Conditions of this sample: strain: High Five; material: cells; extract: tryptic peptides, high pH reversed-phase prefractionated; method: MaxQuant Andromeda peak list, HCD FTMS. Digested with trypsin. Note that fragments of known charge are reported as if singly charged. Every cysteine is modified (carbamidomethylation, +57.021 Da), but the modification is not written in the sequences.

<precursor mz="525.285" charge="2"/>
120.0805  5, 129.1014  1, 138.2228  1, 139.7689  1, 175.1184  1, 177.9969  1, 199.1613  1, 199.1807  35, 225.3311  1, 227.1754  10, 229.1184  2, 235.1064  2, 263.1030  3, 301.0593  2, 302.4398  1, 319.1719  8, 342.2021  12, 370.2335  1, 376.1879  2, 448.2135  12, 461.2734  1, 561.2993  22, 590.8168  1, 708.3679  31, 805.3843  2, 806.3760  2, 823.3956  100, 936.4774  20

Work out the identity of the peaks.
{"y(7)": 823.3956, "a(2)": 199.1807, "y(6)": 708.3679, "y(5)": 561.2993, "y(8)": 936.4774, "y(4)": 448.2135, "b(3)": 342.2021, "b(2)": 227.1754, "y(3)": 319.1719, "imm. F": 120.0805, "internal-DF": 263.1030, "internal-LDF": 376.1879, "internal-LD": 229.1184, "internal-DF-CO": 235.1064, "y(7)-H2O": 805.3843, "y(1)": 175.1184}

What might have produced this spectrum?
{"LLDFLESGR": "99%"}

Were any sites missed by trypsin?
No, none.

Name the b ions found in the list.
b2 and b3.

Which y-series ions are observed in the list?
y1, y3, y4, y5, y6, y7 and y8.

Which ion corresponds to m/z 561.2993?
The peak at m/z 561.2993 is y(5): the last 5 residues (LESGR), charge 1+.